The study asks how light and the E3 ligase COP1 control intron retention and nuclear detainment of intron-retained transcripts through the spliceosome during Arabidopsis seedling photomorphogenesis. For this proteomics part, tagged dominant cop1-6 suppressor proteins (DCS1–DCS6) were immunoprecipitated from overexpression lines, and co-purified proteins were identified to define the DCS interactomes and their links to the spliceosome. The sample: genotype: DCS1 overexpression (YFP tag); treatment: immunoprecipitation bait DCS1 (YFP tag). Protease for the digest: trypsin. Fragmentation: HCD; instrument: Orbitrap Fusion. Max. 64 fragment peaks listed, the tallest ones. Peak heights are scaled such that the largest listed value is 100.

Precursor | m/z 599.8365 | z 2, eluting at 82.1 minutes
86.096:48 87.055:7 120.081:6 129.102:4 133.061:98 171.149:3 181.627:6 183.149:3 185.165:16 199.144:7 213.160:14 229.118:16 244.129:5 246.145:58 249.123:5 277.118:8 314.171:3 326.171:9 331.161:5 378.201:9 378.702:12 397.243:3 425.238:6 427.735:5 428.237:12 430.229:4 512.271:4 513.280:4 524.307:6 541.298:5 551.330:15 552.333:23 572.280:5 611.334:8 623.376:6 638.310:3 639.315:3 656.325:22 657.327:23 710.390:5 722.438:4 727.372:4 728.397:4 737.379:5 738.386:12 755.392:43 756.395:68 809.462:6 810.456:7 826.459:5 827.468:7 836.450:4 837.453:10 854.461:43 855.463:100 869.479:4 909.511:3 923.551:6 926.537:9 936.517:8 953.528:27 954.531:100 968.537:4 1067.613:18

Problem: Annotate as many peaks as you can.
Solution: imm. L/I (86.096), imm. N (87.055), y1 (133.061), internal VV-CO (171.149), internal VI-CO (185.165), internal VV (199.144), internal VI (213.160), y2-NH3 (229.118), b2 (244.129), y2 (246.145), internal DVV (314.171), internal PLD (326.171), b3 (331.161), b7++ (378.201), internal PLDV (425.238), b8++ (427.735), internal PLDVV (524.307), b5 (541.298), internal PLDVVV (623.376), b6-H2O (638.310), b6 (656.325), b7-H2O (737.379), b7 (755.392), b8-H2O (836.450), b8 (854.461), b9 (953.528)

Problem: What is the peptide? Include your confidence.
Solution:
1. KDSPLDVVVIN (99%)